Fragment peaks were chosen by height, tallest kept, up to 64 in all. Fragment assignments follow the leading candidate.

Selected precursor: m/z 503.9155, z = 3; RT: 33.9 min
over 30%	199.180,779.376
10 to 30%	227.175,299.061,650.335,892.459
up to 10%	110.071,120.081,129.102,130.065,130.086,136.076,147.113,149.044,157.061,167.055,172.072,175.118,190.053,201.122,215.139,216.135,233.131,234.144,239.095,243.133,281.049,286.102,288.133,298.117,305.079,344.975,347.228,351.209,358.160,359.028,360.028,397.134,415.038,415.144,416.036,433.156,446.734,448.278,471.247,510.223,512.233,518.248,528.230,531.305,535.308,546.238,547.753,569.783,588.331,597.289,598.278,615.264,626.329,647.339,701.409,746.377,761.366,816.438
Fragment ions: y1 147.113, y9(2+) 569.783, y10(2+) 626.329, b2 172.072, y1-H2O 129.102, y1-NH3 130.086, H immonium 110.071, F immonium 120.081
Plausible peptides:
  NGSLTN(+0.98)HFSFEKK | 0.35
  other | 0.65
Measured neutral mass: 1508.725 Da

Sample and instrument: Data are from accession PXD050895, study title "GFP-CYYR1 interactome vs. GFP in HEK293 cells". The sample material stems from Homo sapiens. The study asks which proteins interact with the previously uncharacterised protein CYYR1. HEK293 cells were transfected with GFP-CYYR1 or GFP alone, and lysates were purified on GFP-Trap resin and compared by label-free quantitative proteomics, with five biological replicates per condition. The sample: strain: HEK293; material: cell lysate; extract: GFP-Trap affinity pull-down. For digestion, trypsin was used. Measured on Q Exactive HF-X (HCD).